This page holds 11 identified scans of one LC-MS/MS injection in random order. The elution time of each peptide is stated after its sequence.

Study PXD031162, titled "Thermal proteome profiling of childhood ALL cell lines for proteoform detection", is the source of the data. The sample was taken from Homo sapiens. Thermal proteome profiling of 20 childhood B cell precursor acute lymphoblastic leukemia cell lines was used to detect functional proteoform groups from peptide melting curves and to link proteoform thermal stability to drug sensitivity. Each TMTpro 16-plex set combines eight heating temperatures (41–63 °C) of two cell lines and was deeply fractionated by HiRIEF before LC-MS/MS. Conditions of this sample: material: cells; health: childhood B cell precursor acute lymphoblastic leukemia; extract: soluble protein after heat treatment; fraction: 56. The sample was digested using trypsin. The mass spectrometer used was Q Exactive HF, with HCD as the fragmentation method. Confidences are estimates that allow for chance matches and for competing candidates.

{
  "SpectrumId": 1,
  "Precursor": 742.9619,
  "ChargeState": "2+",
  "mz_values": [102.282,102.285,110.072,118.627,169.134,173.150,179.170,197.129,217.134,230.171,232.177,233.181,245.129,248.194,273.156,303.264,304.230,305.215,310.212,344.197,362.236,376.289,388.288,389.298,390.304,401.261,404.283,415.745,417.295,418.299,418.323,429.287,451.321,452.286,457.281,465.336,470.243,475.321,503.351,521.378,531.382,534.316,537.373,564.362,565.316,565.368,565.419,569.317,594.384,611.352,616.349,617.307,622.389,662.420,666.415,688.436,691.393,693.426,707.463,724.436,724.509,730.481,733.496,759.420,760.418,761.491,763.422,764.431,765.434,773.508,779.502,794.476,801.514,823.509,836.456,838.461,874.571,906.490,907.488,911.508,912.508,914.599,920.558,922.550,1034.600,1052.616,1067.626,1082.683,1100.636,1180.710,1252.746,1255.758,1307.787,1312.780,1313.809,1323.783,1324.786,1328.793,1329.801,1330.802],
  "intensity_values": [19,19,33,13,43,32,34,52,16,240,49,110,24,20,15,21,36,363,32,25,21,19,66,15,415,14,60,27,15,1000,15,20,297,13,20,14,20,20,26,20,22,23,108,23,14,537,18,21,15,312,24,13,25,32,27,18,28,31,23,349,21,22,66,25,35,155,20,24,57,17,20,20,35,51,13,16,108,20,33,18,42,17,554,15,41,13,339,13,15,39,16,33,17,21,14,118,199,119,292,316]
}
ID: (tmtpro)-FLPVIC(cam)K(tmtpro)
Estimated probability: 0.95
Fragment annotation: 305.215 -> whole tag, 310.212 -> internal-LPV, 451.321 -> y1, 452.286 -> b1, 470.243 -> internal-PVIC(cam), 537.373 -> a2, 565.368 -> b2, 611.352 -> y2, 662.420 -> b3, 724.436 -> y3, 733.496 -> a4, 761.491 -> b4, 823.509 -> y4, 874.571 -> b5, 920.558 -> y5, 1034.600 -> b6
Eluted at 49.7 min

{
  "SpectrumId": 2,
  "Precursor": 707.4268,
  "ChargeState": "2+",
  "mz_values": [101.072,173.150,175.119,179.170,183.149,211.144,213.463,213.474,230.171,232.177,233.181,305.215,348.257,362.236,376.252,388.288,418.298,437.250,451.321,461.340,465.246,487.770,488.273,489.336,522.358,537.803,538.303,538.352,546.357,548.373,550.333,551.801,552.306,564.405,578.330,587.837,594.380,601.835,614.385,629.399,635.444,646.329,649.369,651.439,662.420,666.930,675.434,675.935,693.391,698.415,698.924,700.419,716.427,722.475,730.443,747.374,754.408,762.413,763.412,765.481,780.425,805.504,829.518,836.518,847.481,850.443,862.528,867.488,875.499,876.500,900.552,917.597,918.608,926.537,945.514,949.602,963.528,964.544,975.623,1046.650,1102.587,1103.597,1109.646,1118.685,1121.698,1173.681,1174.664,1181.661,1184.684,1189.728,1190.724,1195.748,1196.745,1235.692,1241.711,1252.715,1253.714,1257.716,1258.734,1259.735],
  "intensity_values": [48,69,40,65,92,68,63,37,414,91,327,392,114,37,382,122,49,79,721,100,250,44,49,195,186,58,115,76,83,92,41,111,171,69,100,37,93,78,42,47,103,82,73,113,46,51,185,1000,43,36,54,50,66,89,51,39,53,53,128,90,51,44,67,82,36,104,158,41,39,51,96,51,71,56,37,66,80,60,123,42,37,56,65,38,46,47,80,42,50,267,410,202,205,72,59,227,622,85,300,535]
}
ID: (tmtpro)-C(cam)IANSLK(tmtpro)
Estimated probability: 0.99
Fragment annotation: 305.215 -> whole tag, 437.250 -> a1, 451.321 -> y1, 465.246 -> b1, 550.333 -> a2, 564.405 -> y2, 578.330 -> b2, 649.369 -> b3, 651.439 -> y3, 698.415 -> parent-H2O 2+, 763.412 -> b4, 765.481 -> y4, 836.518 -> y5, 850.443 -> b5, 945.514 -> b6-H2O, 949.602 -> y6, 963.528 -> b6
Eluted at 33.0 min

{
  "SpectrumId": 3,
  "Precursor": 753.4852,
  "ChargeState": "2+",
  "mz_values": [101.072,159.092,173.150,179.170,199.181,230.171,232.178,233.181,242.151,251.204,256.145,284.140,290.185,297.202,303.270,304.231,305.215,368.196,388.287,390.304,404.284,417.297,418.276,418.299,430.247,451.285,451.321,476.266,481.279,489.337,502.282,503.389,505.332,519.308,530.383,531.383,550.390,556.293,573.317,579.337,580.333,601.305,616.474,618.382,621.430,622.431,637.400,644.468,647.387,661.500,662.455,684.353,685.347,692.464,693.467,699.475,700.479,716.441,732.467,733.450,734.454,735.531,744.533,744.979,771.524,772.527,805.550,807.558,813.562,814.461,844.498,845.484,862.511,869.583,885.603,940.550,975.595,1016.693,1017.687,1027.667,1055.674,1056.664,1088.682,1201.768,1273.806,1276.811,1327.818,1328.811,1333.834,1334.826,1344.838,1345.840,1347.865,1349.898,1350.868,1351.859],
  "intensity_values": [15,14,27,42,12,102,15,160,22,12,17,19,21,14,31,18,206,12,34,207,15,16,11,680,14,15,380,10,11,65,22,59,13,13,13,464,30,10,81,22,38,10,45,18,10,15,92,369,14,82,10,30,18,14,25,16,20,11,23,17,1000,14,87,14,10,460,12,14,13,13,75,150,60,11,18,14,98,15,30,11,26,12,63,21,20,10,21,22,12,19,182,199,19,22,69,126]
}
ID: (tmtpro)-LILQPWK(tmtpro)
Estimated probability: 0.90
Fragment annotation: 101.072 -> imm. Q, 159.092 -> imm. W, 242.151 -> internal-LQ, 256.145 -> internal-PW-CO, 284.140 -> internal-PW, 305.215 -> whole tag, 390.304 -> a1, 418.299 -> b1, 451.321 -> y1, 503.389 -> a2, 531.383 -> b2, 616.474 -> a3, 637.400 -> y2, 644.468 -> b3, 716.441 -> y3-H2O, 734.454 -> y3, 744.533 -> a4, 744.979 -> parent-NH3 2+, 772.527 -> b4, 844.498 -> y4-H2O, 845.484 -> y4-NH3, 862.511 -> y4, 869.583 -> b5, 975.595 -> y5, 1088.682 -> y6
Eluted at 49.7 min

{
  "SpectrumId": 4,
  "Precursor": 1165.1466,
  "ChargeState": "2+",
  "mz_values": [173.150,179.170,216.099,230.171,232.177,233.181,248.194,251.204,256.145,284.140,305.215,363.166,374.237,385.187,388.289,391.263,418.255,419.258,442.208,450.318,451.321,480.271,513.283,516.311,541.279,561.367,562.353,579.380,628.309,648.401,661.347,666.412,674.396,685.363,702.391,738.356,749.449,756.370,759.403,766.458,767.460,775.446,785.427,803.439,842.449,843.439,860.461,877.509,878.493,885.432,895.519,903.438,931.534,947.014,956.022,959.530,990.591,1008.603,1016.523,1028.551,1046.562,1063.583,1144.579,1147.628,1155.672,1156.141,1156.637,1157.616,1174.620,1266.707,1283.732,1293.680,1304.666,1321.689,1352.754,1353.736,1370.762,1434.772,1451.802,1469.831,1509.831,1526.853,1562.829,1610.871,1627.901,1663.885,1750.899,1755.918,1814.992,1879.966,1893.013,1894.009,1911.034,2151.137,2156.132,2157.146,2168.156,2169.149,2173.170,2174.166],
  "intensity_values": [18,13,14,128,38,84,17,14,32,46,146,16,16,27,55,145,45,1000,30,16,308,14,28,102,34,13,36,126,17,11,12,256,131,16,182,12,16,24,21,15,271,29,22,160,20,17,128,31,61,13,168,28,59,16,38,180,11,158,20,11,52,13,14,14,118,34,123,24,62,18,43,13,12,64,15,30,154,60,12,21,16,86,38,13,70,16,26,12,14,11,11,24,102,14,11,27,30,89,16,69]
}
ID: (tmtpro)-NPWTGVSQFLQTSQK(tmtpro)
Estimated probability: 0.99
Fragment annotation: 216.099 -> internal-SQ, 256.145 -> internal-PW-CO, 284.140 -> internal-PW, 305.215 -> whole tag, 363.166 -> internal-SQF, 385.187 -> internal-PWT, 391.263 -> a1, 419.258 -> b1, 442.208 -> internal-PWTG, 451.321 -> y1, 516.311 -> b2, 541.279 -> internal-PWTGV, 561.367 -> y2-H2O, 562.353 -> y2-NH3, 579.380 -> y2, 628.309 -> internal-PWTGVS, 648.401 -> y3-H2O, 666.412 -> y3, 674.396 -> a3, 685.363 -> b3-NH3, 702.391 -> b3, 749.449 -> y4-H2O, 767.460 -> y4, 775.446 -> a4, 785.427 -> b4-H2O, 803.439 -> b4, 842.449 -> b5-H2O, 843.439 -> b5-NH3, 860.461 -> b5, 877.509 -> y5-H2O, 878.493 -> y5-NH3, 895.519 -> y5, 931.534 -> a6, 947.014 -> y14-H2O 2+, 956.022 -> y14 2+, 959.530 -> b6, 990.591 -> y6-H2O, 1008.603 -> y6, 1028.551 -> b7-H2O, 1046.562 -> b7, 1155.672 -> y7, 1156.141 -> parent-H2O 2+, 1156.637 -> parent-NH3 2+, 1174.620 -> b8, 1266.707 -> y8-NH3, 1283.732 -> y8, 1304.666 -> b9-NH3, 1321.689 -> b9, 1352.754 -> y9-H2O, 1353.736 -> y9-NH3, 1370.762 -> y9, 1434.772 -> b10, 1469.831 -> y10, 1509.831 -> y11-NH3, 1526.853 -> y11, 1562.829 -> b11, 1610.871 -> y12-NH3, 1627.901 -> y12, 1663.885 -> b12, 1750.899 -> b13, 1893.013 -> y14-H2O, 1894.009 -> y14-NH3, 1911.034 -> y14
Eluted at 50.9 min

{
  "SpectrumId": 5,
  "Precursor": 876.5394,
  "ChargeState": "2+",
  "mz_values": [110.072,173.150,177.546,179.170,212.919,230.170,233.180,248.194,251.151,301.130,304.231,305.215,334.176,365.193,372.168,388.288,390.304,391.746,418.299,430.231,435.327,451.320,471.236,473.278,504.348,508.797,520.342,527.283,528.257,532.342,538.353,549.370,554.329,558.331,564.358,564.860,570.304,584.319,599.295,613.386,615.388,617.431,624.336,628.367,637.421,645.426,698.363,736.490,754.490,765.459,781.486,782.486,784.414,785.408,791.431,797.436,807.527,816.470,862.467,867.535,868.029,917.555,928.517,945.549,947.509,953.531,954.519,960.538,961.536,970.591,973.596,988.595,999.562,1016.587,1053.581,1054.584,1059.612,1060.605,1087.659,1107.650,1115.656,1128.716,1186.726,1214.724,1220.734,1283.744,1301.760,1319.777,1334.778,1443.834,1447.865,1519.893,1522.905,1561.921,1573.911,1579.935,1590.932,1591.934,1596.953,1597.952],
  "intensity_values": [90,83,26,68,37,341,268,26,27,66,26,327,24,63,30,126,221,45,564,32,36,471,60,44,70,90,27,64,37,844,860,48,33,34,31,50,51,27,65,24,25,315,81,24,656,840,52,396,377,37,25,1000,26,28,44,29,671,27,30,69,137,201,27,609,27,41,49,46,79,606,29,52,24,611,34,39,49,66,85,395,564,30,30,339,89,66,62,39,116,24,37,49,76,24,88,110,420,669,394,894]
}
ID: (tmtpro)-LNLHYAVVSK(tmtpro)
Estimated probability: 0.99
Fragment annotation: 110.072 -> imm. H, 251.151 -> internal-LH, 301.130 -> internal-HY, 305.215 -> whole tag, 334.176 -> internal-YAV, 365.193 -> internal-NLH, 372.168 -> internal-HYA, 390.304 -> a1, 418.299 -> b1, 451.320 -> y1, 471.236 -> internal-HYAV, 473.278 -> b5 2+, 504.348 -> a2, 508.797 -> b6 2+, 520.342 -> y2-H2O, 528.257 -> internal-NLHY, 532.342 -> b2, 538.353 -> y2, 554.329 -> y7 2+, 558.331 -> b7 2+, 617.431 -> a3, 637.421 -> y3, 645.426 -> b3, 736.490 -> y4, 754.490 -> a4, 765.459 -> b4-NH3, 782.486 -> b4, 807.527 -> y5, 867.535 -> parent-H2O 2+, 868.029 -> parent-NH3 2+, 917.555 -> a5, 928.517 -> b5-NH3, 945.549 -> b5, 970.591 -> y6, 988.595 -> a6, 999.562 -> b6-NH3, 1016.587 -> b6, 1087.659 -> a7, 1107.650 -> y7, 1115.656 -> b7, 1186.726 -> a8, 1214.724 -> b8, 1220.734 -> y8, 1283.744 -> b9-H2O, 1301.760 -> b9, 1334.778 -> y9
Eluted at 36.8 min

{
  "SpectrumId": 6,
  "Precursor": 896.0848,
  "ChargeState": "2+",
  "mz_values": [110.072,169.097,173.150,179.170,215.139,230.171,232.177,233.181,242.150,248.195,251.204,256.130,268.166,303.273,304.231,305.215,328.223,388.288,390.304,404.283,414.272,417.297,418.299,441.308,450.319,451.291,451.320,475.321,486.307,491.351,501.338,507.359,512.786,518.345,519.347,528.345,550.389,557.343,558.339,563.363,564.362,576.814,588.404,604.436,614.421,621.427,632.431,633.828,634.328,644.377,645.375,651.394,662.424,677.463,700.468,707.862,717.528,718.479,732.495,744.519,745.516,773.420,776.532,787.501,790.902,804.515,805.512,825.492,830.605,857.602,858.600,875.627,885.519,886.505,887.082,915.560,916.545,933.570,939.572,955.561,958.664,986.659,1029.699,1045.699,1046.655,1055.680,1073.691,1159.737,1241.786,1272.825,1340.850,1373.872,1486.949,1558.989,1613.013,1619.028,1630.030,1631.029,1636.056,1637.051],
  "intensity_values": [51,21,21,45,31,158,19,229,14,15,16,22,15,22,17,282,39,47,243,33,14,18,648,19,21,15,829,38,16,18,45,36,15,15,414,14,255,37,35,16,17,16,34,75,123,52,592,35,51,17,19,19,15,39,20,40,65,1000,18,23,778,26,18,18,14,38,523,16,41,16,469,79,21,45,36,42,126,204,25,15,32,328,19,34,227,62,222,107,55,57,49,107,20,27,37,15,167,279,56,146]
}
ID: (tmtpro)-ITLLLQSPAVK(tmtpro)
Estimated probability: 0.99
Fragment annotation: 169.097 -> internal-PA, 215.139 -> internal-TL, 242.150 -> internal-LQ, 256.130 -> internal-SPA, 268.166 -> internal-PAV, 305.215 -> whole tag, 328.223 -> internal-TLL, 390.304 -> a1, 418.299 -> b1, 441.308 -> internal-TLLL, 451.320 -> y1, 491.351 -> a2, 501.338 -> b2-H2O, 519.347 -> b2, 550.389 -> y2, 604.436 -> a3, 614.421 -> b3-H2O, 621.427 -> y3, 632.431 -> b3, 700.468 -> y4-H2O, 718.479 -> y4, 745.516 -> b4, 787.501 -> y5-H2O, 805.512 -> y5, 830.605 -> a5, 858.600 -> b5, 887.082 -> parent-H2O 2+, 915.560 -> y6-H2O, 916.545 -> y6-NH3, 933.570 -> y6, 958.664 -> a6, 986.659 -> b6, 1045.699 -> a7, 1046.655 -> y7, 1055.680 -> b7-H2O, 1073.691 -> b7, 1159.737 -> y8, 1241.786 -> b9, 1272.825 -> y9, 1340.850 -> b10, 1373.872 -> y10
Eluted at 52.6 min

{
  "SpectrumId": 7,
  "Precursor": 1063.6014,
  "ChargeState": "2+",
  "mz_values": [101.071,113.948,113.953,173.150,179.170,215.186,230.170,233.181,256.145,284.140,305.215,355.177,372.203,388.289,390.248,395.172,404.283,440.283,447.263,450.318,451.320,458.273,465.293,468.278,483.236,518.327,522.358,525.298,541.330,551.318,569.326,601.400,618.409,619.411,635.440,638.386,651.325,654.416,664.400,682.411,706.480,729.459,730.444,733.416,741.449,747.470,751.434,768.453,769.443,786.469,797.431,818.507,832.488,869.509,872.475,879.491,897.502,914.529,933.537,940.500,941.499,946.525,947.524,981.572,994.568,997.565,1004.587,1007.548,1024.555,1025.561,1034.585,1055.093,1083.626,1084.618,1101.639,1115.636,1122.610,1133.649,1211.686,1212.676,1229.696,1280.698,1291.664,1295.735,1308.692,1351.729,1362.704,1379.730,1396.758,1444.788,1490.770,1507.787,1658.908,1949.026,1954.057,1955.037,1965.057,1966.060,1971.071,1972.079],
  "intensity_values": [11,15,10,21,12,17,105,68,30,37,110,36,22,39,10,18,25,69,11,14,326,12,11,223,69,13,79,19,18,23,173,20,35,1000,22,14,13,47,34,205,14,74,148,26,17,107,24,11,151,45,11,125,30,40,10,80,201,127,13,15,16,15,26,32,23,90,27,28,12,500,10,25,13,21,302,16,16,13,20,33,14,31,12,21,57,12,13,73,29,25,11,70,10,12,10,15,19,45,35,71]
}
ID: (tmtpro)-YTLSQQPWAQPAK(tmtpro)
Estimated probability: 0.99
Fragment annotation: 101.071 -> imm. Q, 256.145 -> internal-PW-CO, 284.140 -> internal-PW, 305.215 -> whole tag, 355.177 -> internal-PWA, 440.283 -> a1, 451.320 -> y1, 468.278 -> b1, 483.236 -> internal-QPWA, 522.358 -> y2, 541.330 -> a2, 551.318 -> y7 2+, 569.326 -> b2, 601.400 -> y3-H2O, 619.411 -> y3, 651.325 -> internal-PWAQPA, 654.416 -> a3, 664.400 -> b3-H2O, 682.411 -> b3, 729.459 -> y4-H2O, 730.444 -> y4-NH3, 741.449 -> a4, 747.470 -> y4, 751.434 -> b4-H2O, 769.443 -> b4, 818.507 -> y5, 869.509 -> a5, 879.491 -> b5-H2O, 897.502 -> b5, 997.565 -> a6, 1004.587 -> y6, 1007.548 -> b6-H2O, 1025.561 -> b6, 1055.093 -> parent-NH3 2+, 1084.618 -> y7-NH3, 1101.639 -> y7, 1122.610 -> b7, 1212.676 -> y8-NH3, 1229.696 -> y8, 1280.698 -> a8, 1291.664 -> b8-NH3, 1308.692 -> b8, 1351.729 -> a9, 1362.704 -> b9-NH3, 1379.730 -> b9, 1444.788 -> y10, 1490.770 -> b10-NH3, 1507.787 -> b10, 1658.908 -> y12
Eluted at 40.2 min

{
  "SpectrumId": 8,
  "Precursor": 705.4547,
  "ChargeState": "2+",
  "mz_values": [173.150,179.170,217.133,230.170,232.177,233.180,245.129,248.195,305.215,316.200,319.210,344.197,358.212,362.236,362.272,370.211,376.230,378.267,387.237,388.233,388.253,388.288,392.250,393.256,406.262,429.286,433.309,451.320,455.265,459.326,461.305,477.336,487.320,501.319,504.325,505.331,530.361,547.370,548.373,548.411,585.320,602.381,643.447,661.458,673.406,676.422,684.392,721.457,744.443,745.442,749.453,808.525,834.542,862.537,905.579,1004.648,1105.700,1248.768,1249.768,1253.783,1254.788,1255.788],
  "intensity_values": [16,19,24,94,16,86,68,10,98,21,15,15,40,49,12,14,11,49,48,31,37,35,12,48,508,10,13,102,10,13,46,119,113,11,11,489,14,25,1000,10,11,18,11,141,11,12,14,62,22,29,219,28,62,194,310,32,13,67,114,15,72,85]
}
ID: (tmtpro)-TVPFLPK(tmtpro)
Estimated probability: 0.99
Fragment annotation: 217.133 -> internal-PF-CO, 245.129 -> internal-PF, 305.215 -> whole tag, 344.197 -> internal-VPF, 358.212 -> internal-PFL, 378.267 -> a1, 406.262 -> b1, 433.309 -> y1-H2O, 451.320 -> y1, 455.265 -> internal-PFLP, 477.336 -> a2, 487.320 -> b2-H2O, 505.331 -> b2, 530.361 -> y2-H2O, 548.373 -> y2, 602.381 -> b3, 643.447 -> y3-H2O, 661.458 -> y3, 721.457 -> a4, 749.453 -> b4, 808.525 -> y4, 834.542 -> a5, 862.537 -> b5, 905.579 -> y5, 1004.648 -> y6
Eluted at 45.5 min

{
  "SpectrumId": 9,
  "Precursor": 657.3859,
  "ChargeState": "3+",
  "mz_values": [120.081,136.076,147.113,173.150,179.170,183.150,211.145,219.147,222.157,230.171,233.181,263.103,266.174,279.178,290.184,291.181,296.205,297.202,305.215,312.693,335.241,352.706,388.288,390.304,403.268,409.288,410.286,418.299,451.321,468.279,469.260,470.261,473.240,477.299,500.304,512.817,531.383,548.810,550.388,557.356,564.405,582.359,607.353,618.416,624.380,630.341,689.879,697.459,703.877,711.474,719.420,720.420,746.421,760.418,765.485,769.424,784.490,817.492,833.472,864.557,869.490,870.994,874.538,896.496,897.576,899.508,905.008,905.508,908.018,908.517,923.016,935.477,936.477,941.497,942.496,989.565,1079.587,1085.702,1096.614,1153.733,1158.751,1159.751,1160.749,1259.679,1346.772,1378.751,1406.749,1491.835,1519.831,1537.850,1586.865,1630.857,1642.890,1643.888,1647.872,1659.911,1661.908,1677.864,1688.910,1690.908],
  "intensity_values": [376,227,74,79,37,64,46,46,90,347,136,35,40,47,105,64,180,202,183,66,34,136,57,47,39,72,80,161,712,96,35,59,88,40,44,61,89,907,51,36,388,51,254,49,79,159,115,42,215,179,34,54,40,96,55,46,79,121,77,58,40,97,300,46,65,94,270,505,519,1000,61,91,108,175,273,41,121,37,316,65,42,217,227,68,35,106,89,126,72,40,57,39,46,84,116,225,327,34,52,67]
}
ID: (tmtpro)-YRPLFDYFLK(tmtpro)
Estimated probability: 0.99
Fragment annotation: 120.081 -> imm. F, 136.076 -> imm. Y, 305.215 -> whole tag, 312.693 -> b2 2+, 352.706 -> b3-NH3 2+, 451.321 -> y1, 468.279 -> b1, 473.240 -> internal-PLFD, 548.810 -> b6 2+, 564.405 -> y2, 607.353 -> b2-NH3, 624.380 -> b2, 630.341 -> b7 2+, 703.877 -> b8 2+, 711.474 -> y3, 760.418 -> b9 2+, 817.492 -> b4-NH3, 874.538 -> y4, 989.565 -> y5, 1079.587 -> b6-NH3, 1096.614 -> b6, 1259.679 -> b7, 1346.772 -> y8, 1378.751 -> a8, 1406.749 -> b8, 1491.835 -> a9, 1519.831 -> b9
Eluted at 49.7 min

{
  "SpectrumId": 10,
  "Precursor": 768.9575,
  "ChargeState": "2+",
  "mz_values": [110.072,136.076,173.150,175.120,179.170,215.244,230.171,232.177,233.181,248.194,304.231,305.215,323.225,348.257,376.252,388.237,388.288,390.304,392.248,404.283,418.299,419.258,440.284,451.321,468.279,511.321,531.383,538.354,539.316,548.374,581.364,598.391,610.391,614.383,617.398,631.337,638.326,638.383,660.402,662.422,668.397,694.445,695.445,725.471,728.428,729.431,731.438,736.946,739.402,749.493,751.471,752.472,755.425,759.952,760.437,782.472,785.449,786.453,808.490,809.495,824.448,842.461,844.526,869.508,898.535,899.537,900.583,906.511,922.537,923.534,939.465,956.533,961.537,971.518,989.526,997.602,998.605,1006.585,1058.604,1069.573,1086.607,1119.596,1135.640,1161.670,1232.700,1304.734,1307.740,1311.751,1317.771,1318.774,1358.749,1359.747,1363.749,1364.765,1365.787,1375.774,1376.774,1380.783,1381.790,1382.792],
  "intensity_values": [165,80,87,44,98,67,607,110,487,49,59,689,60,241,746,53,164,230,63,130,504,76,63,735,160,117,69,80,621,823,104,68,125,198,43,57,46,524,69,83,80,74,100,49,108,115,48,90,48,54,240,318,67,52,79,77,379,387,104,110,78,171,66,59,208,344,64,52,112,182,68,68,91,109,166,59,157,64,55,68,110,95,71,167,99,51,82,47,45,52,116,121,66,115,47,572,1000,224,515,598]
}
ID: (tmtpro)-IYSSSFPK(tmtpro)
Estimated probability: 0.90
Fragment annotation: 136.076 -> imm. Y, 305.215 -> whole tag, 390.304 -> a1, 418.299 -> b1, 451.321 -> y1, 548.374 -> y2, 581.364 -> b2, 668.397 -> b3, 695.445 -> y3, 755.425 -> b4, 759.952 -> parent-H2O 2+, 760.437 -> parent-NH3 2+, 782.472 -> y4, 824.448 -> b5-H2O, 842.461 -> b5, 869.508 -> y5, 956.533 -> y6, 961.537 -> a6, 971.518 -> b6-H2O, 989.526 -> b6, 1119.596 -> y7
Eluted at 38.2 min

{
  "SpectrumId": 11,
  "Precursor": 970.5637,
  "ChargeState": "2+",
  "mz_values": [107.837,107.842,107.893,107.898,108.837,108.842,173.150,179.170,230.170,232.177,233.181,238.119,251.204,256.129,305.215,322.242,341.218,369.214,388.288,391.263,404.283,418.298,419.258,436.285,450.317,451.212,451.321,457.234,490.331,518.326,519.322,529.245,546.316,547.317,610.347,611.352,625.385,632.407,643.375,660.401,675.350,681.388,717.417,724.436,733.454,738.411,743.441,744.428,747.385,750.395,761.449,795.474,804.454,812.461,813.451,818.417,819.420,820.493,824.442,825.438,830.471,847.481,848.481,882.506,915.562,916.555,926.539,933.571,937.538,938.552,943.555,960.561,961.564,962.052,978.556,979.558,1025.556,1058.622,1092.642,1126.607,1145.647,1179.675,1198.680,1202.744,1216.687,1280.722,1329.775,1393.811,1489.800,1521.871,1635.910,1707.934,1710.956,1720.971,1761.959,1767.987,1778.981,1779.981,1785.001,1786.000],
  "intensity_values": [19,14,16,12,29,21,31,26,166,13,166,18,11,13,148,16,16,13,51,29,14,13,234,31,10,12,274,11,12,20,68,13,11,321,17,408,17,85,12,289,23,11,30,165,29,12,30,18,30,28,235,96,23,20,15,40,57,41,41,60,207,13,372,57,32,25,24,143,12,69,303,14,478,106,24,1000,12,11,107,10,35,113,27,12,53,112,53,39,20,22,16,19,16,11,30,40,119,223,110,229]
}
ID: (tmtpro)-NQLTSLPSAIC(cam)K(tmtpro)
Estimated probability: 0.99
Fragment annotation: 238.119 -> internal-PSA-H2O, 256.129 -> internal-PSA, 305.215 -> whole tag, 369.214 -> internal-LPSA, 391.263 -> a1, 419.258 -> b1, 451.321 -> y1, 519.322 -> a2, 529.245 -> internal-PSAIC(cam), 547.317 -> b2, 611.352 -> y2, 632.407 -> a3, 643.375 -> b3-NH3, 660.401 -> b3, 724.436 -> y3, 733.454 -> a4, 743.441 -> b4-H2O, 744.428 -> b4-NH3, 761.449 -> b4, 795.474 -> y4, 830.471 -> b5-H2O, 848.481 -> b5, 882.506 -> y5, 933.571 -> a6, 943.555 -> b6-H2O, 961.564 -> b6, 962.052 -> parent-NH3 2+, 979.558 -> y6, 1058.622 -> b7, 1092.642 -> y7, 1145.647 -> b8, 1179.675 -> y8, 1198.680 -> b9-H2O, 1216.687 -> b9, 1280.722 -> y9, 1329.775 -> b10, 1393.811 -> y10, 1489.800 -> b11, 1521.871 -> y11
Eluted at 41.9 min